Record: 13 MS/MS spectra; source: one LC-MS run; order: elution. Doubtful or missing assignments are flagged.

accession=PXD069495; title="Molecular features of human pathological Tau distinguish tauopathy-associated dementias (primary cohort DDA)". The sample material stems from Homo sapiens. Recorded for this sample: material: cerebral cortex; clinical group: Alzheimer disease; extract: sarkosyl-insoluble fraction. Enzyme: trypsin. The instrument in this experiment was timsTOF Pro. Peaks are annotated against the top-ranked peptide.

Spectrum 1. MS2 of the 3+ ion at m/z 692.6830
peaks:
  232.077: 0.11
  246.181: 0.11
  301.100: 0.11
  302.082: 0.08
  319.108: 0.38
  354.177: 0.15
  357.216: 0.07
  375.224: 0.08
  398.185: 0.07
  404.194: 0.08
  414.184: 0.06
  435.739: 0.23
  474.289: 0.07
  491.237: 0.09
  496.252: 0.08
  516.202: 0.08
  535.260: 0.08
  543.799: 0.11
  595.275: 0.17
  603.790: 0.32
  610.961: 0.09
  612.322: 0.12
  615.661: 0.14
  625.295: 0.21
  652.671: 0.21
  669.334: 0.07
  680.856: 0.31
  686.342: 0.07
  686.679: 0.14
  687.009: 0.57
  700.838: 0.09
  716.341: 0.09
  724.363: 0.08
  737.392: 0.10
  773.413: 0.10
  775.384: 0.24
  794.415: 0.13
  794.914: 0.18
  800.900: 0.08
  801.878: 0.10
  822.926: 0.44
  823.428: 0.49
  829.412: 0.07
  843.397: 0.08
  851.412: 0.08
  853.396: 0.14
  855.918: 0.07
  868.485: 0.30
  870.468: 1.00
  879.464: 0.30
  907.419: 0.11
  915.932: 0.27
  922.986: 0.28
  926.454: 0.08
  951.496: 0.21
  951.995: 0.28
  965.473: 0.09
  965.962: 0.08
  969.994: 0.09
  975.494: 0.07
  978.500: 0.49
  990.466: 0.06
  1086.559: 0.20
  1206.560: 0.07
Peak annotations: -
Hits: unidentified

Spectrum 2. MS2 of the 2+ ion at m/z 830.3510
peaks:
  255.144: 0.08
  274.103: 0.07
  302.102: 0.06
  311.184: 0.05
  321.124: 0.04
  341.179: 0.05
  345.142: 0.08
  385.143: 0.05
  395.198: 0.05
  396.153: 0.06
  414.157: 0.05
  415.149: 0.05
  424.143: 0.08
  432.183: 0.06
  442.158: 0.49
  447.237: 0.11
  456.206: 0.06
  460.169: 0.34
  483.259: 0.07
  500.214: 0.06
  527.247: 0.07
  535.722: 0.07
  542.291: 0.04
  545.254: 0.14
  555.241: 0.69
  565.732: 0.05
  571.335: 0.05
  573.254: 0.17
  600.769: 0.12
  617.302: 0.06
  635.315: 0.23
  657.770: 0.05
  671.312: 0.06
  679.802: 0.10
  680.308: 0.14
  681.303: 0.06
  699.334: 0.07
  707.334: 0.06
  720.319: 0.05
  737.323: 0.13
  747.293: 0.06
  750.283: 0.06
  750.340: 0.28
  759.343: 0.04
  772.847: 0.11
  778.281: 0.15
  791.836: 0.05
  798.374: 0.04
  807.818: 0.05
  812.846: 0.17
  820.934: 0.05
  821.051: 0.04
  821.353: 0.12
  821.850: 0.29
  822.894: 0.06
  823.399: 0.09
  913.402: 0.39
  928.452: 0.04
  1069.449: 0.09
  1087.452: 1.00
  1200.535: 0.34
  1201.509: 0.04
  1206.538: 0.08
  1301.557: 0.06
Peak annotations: [(274.103, "a3"), (302.102, "b3"), (345.142, "internal ADGT"), (442.158, "b5-H2O"), (447.237, "y3"), (460.169, "b5"), (535.722, "y8-NH3++"), (545.254, "a6"), (555.241, "b6-H2O"), (573.254, "b6"), (600.769, "y9++"), (617.302, "y5-H2O"), (635.315, "y5"), (679.802, "y11++"), (680.308, "y11++ isotope"), (737.323, "y12++"), (747.293, "b7"), (750.340, "y6"), (772.847, "y13++"), (821.353, "prec-H2O++"), (821.850, "prec-NH3++"), (913.402, "y7"), (1069.449, "y8-H2O"), (1087.452, "y8"), (1200.535, "y9"), (1301.557, "y10")]
Hits:
- N(deam)ADGTIC(pam)YDSTHYK (99%)
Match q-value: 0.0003

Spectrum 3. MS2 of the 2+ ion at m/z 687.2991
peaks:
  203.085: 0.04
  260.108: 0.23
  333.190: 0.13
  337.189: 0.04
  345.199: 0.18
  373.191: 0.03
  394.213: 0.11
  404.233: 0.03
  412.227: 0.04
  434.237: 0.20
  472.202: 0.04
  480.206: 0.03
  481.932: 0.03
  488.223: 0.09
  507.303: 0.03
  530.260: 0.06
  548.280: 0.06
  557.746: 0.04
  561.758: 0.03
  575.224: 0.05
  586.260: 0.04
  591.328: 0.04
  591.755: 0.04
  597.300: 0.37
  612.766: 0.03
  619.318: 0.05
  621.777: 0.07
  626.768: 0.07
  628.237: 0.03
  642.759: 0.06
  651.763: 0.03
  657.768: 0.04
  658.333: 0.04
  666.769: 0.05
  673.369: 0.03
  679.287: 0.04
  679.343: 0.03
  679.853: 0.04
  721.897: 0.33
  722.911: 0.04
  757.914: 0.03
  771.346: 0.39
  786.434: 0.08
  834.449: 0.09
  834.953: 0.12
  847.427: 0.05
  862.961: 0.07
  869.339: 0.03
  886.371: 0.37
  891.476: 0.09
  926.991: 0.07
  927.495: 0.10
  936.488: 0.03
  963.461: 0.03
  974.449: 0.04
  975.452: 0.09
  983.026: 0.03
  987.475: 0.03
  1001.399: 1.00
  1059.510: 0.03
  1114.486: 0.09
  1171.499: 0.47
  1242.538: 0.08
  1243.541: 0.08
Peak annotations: [(203.085, "b2"), (260.108, "b3"), (333.190, "y3"), (345.199, "a4"), (373.191, "b4"), (434.237, "y4"), (488.223, "b5"), (557.746, "y9++"), (586.260, "y10++"), (597.300, "y5"), (612.766, "y11-H2O++"), (621.777, "y11++"), (771.346, "y6"), (869.339, "y7-NH3"), (886.371, "y7"), (1001.399, "y8"), (1114.486, "y9"), (1171.499, "y10"), (1242.538, "y11"), (1243.541, "y11 isotope")]
Hits:
- MAGIDDC(pam)YTSAR (99%)
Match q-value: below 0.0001

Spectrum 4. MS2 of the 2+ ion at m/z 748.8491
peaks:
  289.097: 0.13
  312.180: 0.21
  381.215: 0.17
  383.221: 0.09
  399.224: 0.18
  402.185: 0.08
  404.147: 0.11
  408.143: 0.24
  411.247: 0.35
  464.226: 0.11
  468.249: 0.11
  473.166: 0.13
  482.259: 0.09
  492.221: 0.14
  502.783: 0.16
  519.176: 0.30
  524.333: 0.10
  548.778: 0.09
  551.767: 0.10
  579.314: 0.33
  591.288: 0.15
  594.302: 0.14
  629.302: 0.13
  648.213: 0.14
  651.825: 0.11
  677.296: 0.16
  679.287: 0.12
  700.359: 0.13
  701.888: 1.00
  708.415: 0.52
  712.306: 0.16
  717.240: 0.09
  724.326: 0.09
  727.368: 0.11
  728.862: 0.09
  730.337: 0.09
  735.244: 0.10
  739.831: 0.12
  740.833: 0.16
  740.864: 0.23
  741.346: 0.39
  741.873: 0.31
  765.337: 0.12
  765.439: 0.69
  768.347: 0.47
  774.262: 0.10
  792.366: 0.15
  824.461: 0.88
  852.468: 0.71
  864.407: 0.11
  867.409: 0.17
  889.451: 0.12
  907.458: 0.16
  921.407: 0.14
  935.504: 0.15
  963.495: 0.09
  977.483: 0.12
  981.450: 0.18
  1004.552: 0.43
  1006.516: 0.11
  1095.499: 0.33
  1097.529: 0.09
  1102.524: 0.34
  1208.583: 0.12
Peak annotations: [(289.097, "b2"), (402.185, "b3"), (594.302, "y5"), (712.306, "b6-NH3"), (739.831, "prec-H2O++"), (768.347, "y6"), (867.409, "y7"), (981.450, "y8"), (1095.499, "y9"), (1208.583, "y10")]
Hits:
- C(pam)NINNVC(pam)NFASR (90%)
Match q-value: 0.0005

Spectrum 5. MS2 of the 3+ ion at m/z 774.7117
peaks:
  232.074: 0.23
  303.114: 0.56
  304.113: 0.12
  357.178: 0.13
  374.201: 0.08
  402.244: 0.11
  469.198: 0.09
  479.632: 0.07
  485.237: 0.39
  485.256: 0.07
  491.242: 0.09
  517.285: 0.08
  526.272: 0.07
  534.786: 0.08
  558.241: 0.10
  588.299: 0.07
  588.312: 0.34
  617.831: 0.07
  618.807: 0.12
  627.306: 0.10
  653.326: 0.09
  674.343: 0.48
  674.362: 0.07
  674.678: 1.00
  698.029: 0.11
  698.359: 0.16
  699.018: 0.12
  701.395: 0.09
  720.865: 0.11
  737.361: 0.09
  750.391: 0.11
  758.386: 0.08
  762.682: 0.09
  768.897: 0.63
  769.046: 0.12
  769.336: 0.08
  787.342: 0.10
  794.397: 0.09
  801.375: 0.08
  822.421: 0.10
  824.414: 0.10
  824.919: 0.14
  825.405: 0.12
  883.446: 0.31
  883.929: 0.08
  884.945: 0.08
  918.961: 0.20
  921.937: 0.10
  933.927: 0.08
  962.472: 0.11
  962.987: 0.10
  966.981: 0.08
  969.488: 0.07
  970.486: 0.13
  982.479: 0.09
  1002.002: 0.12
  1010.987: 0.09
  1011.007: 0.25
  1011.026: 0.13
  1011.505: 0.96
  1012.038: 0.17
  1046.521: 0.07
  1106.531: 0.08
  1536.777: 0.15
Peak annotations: [(485.237, "b9++"), (491.242, "y4"), (526.272, "b10-NH3++"), (534.786, "b10++"), (618.807, "y10-H2O++"), (737.361, "b13++"), (769.046, "prec-NH3+++"), (794.397, "y13++"), (822.421, "b8"), (921.937, "y16++"), (969.488, "b9"), (970.486, "y17++")]
Hits:
- ERPPAPSSFVFQ(deam)EETKEQSK (20%)
- ERPPAPSSFVFQEETKEQSK selected as M+1 (10%)
- other (70%)
The 1 Da shift has two readings: isotope or deamidation.

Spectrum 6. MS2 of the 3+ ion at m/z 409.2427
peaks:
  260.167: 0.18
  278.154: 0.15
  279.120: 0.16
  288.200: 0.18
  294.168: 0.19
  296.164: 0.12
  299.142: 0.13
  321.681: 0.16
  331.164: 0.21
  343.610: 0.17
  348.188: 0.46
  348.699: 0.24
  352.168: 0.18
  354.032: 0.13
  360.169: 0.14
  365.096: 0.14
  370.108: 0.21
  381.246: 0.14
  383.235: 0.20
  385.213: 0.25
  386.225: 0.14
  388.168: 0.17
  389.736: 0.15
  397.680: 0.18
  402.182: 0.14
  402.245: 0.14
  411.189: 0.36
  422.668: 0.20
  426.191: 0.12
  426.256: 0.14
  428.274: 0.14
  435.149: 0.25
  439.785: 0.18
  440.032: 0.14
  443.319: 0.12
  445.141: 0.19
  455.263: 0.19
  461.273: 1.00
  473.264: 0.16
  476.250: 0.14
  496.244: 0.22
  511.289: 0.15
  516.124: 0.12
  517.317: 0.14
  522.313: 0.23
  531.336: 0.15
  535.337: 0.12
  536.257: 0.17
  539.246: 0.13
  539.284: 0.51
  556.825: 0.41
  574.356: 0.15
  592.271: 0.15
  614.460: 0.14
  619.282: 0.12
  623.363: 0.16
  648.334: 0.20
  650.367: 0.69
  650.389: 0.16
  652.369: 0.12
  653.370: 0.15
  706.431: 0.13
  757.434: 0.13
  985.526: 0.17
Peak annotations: [(331.164, "y3-NH3"), (348.188, "y3"), (383.235, "b7++"), (461.273, "y4"), (556.825, "y10++"), (574.356, "y5"), (652.369, "b6")]
Hits:
- LKD(-h2o)LEALLNSK (20%)
- LKDLE(-h2o)ALLNSK (10%)
- other (70%)
The fragments leave the site open.

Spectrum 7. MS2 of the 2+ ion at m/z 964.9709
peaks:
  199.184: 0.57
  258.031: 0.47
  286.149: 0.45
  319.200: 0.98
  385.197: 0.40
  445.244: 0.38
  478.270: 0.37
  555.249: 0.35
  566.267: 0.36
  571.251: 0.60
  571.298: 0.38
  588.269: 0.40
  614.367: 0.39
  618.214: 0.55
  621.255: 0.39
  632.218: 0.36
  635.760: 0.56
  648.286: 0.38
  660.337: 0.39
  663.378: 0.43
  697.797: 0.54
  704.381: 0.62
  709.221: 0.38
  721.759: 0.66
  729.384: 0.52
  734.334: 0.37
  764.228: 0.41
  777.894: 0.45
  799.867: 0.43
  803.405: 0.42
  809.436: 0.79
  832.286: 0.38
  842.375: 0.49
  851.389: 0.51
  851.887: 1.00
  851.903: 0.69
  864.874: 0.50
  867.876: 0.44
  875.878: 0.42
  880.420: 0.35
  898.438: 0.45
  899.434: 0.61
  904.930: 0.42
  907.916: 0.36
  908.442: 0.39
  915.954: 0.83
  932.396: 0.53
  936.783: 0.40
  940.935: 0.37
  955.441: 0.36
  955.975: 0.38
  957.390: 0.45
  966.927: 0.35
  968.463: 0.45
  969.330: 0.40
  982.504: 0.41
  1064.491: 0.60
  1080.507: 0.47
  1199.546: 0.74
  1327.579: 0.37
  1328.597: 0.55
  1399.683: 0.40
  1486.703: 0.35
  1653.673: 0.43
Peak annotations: [(199.184, "a2"), (319.200, "y3"), (729.384, "b7"), (734.334, "y13-H2O++"), (809.436, "y7"), (842.375, "y15-H2O++"), (851.389, "y15++"), (851.887, "y15++ isotope"), (907.916, "y16++"), (1199.546, "y10")]
Hits:
- IISESAQM(ox)NEFETLTAK selected as M+1 (20%)
- IISESAQ(deam)M(ox)NEFETLTAK (10%)
- other (70%)
The 1 Da shift has two readings: isotope or deamidation.

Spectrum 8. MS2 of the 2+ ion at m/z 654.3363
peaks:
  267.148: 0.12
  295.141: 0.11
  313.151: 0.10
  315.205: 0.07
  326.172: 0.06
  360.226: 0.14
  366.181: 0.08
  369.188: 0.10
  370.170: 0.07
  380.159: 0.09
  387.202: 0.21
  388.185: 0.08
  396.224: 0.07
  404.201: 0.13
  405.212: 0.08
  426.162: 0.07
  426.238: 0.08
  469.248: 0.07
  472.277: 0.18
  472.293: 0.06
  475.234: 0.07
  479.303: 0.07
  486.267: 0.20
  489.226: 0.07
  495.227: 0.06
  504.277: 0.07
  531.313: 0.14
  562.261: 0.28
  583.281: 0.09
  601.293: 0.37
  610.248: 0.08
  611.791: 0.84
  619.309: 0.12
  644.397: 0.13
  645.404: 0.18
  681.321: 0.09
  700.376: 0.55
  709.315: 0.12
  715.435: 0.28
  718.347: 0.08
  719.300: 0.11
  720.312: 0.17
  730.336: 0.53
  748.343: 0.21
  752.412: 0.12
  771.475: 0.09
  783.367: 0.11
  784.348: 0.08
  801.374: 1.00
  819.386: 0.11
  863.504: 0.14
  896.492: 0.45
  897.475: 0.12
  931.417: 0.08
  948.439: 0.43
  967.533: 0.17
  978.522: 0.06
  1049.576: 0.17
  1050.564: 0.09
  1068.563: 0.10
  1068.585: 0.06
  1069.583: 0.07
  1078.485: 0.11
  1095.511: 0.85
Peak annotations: -
Hits: unknown

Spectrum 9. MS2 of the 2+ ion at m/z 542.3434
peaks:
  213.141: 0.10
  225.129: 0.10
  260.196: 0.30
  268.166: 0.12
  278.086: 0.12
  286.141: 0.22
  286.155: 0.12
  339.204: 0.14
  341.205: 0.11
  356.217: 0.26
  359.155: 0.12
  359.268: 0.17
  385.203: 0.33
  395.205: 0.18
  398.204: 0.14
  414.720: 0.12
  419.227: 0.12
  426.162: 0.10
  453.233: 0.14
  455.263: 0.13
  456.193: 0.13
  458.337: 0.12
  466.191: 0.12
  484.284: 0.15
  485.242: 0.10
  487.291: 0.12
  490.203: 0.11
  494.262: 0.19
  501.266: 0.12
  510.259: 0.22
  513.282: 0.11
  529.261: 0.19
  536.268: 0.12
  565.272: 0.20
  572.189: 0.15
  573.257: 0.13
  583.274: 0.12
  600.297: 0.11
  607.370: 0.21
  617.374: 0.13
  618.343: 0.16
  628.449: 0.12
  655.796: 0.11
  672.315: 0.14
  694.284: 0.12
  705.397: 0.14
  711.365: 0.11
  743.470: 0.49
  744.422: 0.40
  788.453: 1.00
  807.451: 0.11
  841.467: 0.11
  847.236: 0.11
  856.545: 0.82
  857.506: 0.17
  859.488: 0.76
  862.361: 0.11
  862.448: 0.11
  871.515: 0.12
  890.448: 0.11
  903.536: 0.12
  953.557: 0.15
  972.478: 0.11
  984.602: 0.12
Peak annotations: [(260.196, "y2"), (359.268, "y3"), (458.337, "y4"), (628.449, "y6"), (743.470, "y7"), (807.451, "b8-NH3"), (856.545, "y8"), (984.602, "y9")]
Hits:
- VQIDGLVVLK (99%)
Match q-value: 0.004

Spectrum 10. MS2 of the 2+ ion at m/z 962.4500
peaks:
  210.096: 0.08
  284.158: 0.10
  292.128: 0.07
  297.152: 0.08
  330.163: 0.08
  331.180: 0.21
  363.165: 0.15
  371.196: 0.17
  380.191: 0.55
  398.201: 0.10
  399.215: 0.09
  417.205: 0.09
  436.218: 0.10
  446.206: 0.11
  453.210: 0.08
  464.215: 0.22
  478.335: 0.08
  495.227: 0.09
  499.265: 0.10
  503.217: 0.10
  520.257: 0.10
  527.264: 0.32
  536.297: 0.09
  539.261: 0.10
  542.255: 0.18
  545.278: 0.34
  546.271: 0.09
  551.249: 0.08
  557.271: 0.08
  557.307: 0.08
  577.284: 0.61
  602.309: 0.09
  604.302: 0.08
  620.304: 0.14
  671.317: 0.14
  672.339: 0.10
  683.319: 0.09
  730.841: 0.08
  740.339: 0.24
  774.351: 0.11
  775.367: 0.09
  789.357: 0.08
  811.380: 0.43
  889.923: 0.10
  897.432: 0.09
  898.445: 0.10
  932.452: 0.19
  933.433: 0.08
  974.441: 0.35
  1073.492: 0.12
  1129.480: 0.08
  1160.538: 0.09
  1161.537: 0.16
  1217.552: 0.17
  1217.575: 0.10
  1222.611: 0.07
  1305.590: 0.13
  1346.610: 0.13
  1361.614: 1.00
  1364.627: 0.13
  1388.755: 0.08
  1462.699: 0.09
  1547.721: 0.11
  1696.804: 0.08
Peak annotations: [(292.128, "internal AYG"), (436.218, "a5"), (446.206, "b5-H2O"), (464.215, "b5"), (520.257, "y4"), (545.278, "b6-H2O"), (577.284, "y5"), (620.304, "b7"), (730.841, "y14++"), (740.339, "y6"), (774.351, "y15++"), (811.380, "y7"), (889.923, "y17-NH3++"), (932.452, "b11-H2O"), (974.441, "y8"), (1073.492, "y9"), (1160.538, "y10"), (1217.552, "y11"), (1361.614, "y13"), (1547.721, "y15")]
Hits:
- GATFSVGSGSVYAYGVMDR (99%)
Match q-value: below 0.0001

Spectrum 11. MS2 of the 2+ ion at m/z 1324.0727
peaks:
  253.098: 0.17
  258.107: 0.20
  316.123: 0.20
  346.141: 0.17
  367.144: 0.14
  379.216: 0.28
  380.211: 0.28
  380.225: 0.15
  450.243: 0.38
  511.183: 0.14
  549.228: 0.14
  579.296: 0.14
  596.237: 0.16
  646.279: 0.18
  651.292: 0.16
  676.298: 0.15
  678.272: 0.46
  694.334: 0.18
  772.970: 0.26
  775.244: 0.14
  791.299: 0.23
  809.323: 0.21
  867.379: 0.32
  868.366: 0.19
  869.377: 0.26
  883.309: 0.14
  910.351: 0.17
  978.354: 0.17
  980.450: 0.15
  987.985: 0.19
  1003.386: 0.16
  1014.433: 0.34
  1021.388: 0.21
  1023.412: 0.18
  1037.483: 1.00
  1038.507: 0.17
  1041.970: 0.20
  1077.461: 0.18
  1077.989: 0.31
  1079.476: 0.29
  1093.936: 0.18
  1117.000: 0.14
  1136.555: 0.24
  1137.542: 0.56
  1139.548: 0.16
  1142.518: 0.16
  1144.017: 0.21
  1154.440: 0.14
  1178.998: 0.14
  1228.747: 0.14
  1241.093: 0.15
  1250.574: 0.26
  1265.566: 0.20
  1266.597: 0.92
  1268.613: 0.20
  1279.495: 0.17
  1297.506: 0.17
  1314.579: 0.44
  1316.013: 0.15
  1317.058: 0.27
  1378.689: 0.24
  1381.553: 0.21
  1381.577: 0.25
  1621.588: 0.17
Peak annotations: [(258.107, "internal EAG"), (346.141, "b3-H2O"), (379.216, "y3"), (450.243, "y4"), (579.296, "y5"), (676.298, "y6-NH3"), (678.272, "b6"), (791.299, "b7-H2O"), (809.323, "b7"), (867.379, "y7"), (869.377, "y15++"), (910.351, "b8"), (980.450, "y8"), (1021.388, "b9-H2O"), (1037.483, "y9"), (1077.989, "y19++"), (1136.555, "y10"), (1142.518, "y20++"), (1154.440, "b10"), (1378.689, "y12")]
Hits:
- ESFEGQMTEDN(deam)IEVGIC(pam)NEAGFR (70%)
- ESFEGQMTEDNIEVGIC(pam)NEAGFR selected as M+1 (15%)
- other (15%)
The 1 Da shift has two readings: isotope or deamidation.

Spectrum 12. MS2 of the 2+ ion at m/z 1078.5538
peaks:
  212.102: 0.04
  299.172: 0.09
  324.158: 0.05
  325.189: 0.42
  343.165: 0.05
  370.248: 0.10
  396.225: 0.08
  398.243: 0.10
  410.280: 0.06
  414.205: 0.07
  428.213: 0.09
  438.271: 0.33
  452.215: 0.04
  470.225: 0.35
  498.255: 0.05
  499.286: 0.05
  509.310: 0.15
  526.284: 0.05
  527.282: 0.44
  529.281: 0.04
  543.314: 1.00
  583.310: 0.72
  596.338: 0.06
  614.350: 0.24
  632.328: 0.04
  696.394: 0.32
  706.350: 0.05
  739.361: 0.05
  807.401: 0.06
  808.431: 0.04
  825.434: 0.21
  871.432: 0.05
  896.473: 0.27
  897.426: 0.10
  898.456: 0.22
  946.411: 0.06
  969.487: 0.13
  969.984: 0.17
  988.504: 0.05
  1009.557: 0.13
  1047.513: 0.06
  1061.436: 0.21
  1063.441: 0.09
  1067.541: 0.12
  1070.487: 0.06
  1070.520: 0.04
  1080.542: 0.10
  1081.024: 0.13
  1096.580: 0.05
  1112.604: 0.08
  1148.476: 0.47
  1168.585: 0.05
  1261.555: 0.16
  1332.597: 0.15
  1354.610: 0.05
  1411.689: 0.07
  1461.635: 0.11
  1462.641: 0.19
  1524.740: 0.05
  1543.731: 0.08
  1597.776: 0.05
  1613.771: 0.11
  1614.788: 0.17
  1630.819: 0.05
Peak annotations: [(299.172, "b3"), (325.189, "internal PNI"), (396.225, "internal LAPN"), (398.243, "b4"), (438.271, "internal PNII"), (499.286, "a5"), (526.284, "y5-NH3"), (527.282, "b5"), (543.314, "y5"), (596.338, "y6-H2O"), (614.350, "y6"), (739.361, "b7"), (897.426, "b9"), (988.504, "y9"), (1067.541, "b11"), (1168.585, "b12"), (1524.740, "b15-H2O"), (1613.771, "b16"), (1614.788, "b16 isotope")]
Hits:
- ALNVEPDGTGLTC(pam)SLAPNIIS (90%)
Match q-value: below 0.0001

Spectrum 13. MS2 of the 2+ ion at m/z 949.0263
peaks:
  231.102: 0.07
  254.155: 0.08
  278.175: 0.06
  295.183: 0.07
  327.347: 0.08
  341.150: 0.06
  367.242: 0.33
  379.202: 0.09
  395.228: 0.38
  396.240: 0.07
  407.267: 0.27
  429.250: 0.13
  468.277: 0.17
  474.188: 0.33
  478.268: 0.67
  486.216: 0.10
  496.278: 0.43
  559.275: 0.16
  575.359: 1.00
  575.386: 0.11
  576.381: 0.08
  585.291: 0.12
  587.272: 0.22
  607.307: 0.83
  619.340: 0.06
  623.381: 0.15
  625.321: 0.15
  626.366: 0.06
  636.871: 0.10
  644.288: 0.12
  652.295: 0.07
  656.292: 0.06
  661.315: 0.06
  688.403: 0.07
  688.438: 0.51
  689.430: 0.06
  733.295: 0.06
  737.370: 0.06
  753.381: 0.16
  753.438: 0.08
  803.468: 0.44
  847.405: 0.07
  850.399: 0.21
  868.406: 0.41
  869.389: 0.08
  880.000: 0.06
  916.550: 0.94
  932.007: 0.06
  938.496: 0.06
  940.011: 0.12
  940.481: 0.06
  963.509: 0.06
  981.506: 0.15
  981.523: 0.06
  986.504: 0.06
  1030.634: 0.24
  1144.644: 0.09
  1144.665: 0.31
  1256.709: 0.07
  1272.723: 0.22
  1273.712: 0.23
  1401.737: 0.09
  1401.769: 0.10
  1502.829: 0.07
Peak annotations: [(254.155, "a3"), (395.228, "b4"), (407.267, "y3"), (429.250, "internal PALF"), (474.188, "internal TEQD"), (478.268, "b5-H2O"), (496.278, "b5"), (575.359, "y5"), (607.307, "b6-H2O"), (625.321, "b6"), (636.871, "y11++"), (688.438, "y6"), (753.381, "b7"), (803.468, "y7"), (850.399, "b8-H2O"), (868.406, "b8"), (916.550, "y8"), (940.011, "prec-H2O++"), (1144.665, "y10"), (1272.723, "y11"), (1401.737, "b13-H2O"), (1401.769, "y12"), (1502.829, "y13")]
Hits:
- (pyro)-ELGLTEQDIIDLPALFK (75%)
- other (25%)